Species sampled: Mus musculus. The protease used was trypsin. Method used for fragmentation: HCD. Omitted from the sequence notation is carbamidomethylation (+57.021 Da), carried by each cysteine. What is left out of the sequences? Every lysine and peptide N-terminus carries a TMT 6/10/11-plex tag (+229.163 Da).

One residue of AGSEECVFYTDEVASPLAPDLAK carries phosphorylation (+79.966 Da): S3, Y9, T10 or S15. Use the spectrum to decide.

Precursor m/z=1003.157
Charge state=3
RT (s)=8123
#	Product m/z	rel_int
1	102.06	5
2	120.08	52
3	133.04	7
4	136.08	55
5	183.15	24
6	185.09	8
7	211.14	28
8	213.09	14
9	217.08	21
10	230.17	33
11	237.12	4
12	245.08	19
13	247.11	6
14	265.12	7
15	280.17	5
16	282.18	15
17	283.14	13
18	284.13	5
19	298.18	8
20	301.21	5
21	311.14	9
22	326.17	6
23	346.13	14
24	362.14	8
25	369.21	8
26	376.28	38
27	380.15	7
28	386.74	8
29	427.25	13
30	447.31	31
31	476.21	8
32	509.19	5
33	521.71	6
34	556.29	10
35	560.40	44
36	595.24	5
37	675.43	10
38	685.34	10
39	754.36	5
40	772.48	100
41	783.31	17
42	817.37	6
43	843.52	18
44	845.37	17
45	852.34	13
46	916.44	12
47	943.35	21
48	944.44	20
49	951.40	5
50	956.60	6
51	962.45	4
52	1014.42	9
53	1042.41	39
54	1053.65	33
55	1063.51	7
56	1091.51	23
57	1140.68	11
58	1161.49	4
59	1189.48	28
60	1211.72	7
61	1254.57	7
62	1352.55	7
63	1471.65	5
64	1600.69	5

The modified site is S3, giving AGS[Phospho]EECVFYTDEVASPLAPDLAK. S3 fits b6 at 943.35, b7 at 1042.41 and b8 at 1189.48; the alternative, Y9, fails to. Take b6 at 943.35, b7 at 1042.41 and b8 at 1189.48: this evidence fits S3 and not T10. The modification must be on S3, not on S15, to fit b6 at 943.35, b7 at 1042.41 and b8 at 1189.48.

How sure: 0.99
Peak assignments:
102.06,imm(E)
120.08,imm(F)
133.04,imm(C(cam))
136.08,imm(Y)
183.15,int. PL-CO
185.09,int. SP
211.14,int. PL
213.09,int. PD
217.08,int. TD
230.17,intact tag
237.12,int. YT-CO
245.08,int. DE
247.11,int. YT-H2O
265.12,int. YT
280.17,int. SPL-H2O
282.18,int. PLA
283.14,int. FY-CO
284.13,int. APD
298.18,int. SPL
301.21,b1
311.14,int. FY
326.17,int. PDL
346.13,int. TDE
362.14,int. YTD-H2O
369.21,int. ASPL
376.28,y1
380.15,int. YTD
386.74,y5²⁺
427.25,b3-H3PO4
447.31,y2
509.19,int. YTDE
556.29,b4-H3PO4
560.40,y3
675.43,y4
685.34,b5-H3PO4
772.48,y5
783.31,b5
843.52,y6
845.37,b6-H3PO4
943.35,b6
944.44,b7-H3PO4
956.60,y7
1014.42,a7
1042.41,b7
1053.65,y8
1091.51,b8-H3PO4
1140.68,y9
1161.49,a8
1189.48,b8
1211.72,y10
1254.57,b9-H3PO4
1352.55,b9